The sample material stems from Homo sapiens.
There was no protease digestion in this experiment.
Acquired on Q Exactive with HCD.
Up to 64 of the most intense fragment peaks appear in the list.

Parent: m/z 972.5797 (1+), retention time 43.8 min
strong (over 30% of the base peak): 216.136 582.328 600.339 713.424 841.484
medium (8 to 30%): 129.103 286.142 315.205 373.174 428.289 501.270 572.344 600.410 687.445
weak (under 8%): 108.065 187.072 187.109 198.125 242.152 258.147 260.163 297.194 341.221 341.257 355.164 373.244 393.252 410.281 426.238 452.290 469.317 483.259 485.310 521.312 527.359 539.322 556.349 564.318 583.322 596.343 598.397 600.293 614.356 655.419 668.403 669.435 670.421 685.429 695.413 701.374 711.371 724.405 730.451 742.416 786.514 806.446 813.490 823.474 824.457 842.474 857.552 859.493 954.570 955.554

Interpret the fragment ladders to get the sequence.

Precursor neutral mass is 971.572 Da (m/z 972.5797, charge state 1+).

y series from the C-terminal end, starting value H2O + H+ (19.018):
y2 260.163: +241.145 = a gap, perhaps L/I + Q
y3 373.244: +113.081 = L/I
y5 600.410: +227.166 = a gap, perhaps K + V
y6 687.445: +87.035 = S
y7 786.514: +99.069 = V
y8 857.552: +71.038 = A
From: last y ion; to: whole peptide (MH+); difference: 115.03 = D

We read the b series from the N-terminus, starting from a proton (1.007):
b? 187.072: +186.065 = a gap, perhaps W, or A + D, or E + G
b? 286.142: +99.070 = V
b? 373.174: +87.032 = S
b? 501.270: +128.096 = K
b? 600.339: +99.069 = V
b? 713.424: +113.085 = L/I
b? 841.484: +128.060 = Q
Going from the last b ion to the whole peptide (MH+ minus water): 113.09 = L/I

DAVSKVLQI is the matched peptide, and its calculated mass is 971.565 Da. The masses do not tell L from I, so that choice is not read from the ladders.

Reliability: 0.99
Annotated peaks: 187.07 = b2; 187.11 = int(VS); 198.13 = int(SK-H2O); 216.14 = int(SK); 242.15 = y2-H2O; 258.15 = a3; 260.16 = y2; 286.14 = b3; 297.19 = int(VSK-H2O); 315.21 = int(VSK); 341.22 = int(VLQ); 341.26 = int(KVL); 355.16 = b4-H2O; 373.17 = b4; 373.24 = y3; 428.29 = int(SKVL); 469.32 = int(KVLQ); 483.26 = b5-H2O; 501.27 = b5; 572.34 = a6; 582.33 = b6-H2O; 600.34 = b6; 600.41 = y5; 669.44 = y6-H2O; 670.42 = y6-NH3; 685.43 = a7; 687.45 = y6; 695.41 = b7-H2O; 713.42 = b7; 786.51 = y7; 813.49 = a8; 823.47 = b8-H2O; 824.46 = b8-NH3; 841.48 = b8; 857.55 = y8; 954.57 = parent-H2O; 955.55 = parent-NH3